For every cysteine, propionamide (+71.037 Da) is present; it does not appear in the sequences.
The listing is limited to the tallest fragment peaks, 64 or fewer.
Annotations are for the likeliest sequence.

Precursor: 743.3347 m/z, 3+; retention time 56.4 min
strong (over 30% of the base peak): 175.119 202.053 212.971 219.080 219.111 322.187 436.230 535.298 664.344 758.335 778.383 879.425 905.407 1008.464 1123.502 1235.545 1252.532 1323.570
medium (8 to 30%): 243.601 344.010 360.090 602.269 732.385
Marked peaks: 175.12 y1; 219.08 b2; 219.11 int(FA); 322.19 y2; 436.23 y3; 535.30 y4; 664.34 y5; 758.34 b8; 778.38 y6; 879.43 y7; 905.41 b9; 1008.46 y8; 1123.50 y9; 1252.53 y10; 1323.57 y11
Call: AM(ox)LSGPGQFAEN(deam)ETNEVNFR
Certainty: 0.98
Formula: C94H142N26O35S
Theoretical neutral mass: 2226.9852 Da
Precursor mass error: -1.3 ppm
Share of listed intensity explained: 74%
Bond coverage: 13 of 19
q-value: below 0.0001
From protein: Elongin-C (ELOC, Q2KII4)
Neutral mass: 2226.982 Da

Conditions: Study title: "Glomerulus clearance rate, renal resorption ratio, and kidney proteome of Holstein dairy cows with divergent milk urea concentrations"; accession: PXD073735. organism=Bos taurus. Experimental condition: strain: German Holstein; material: kidney cortex and medulla; medium: total mixed ration, 15% crude protein. Digestion enzyme: trypsin. The mass spectrometer was Q Exactive HF.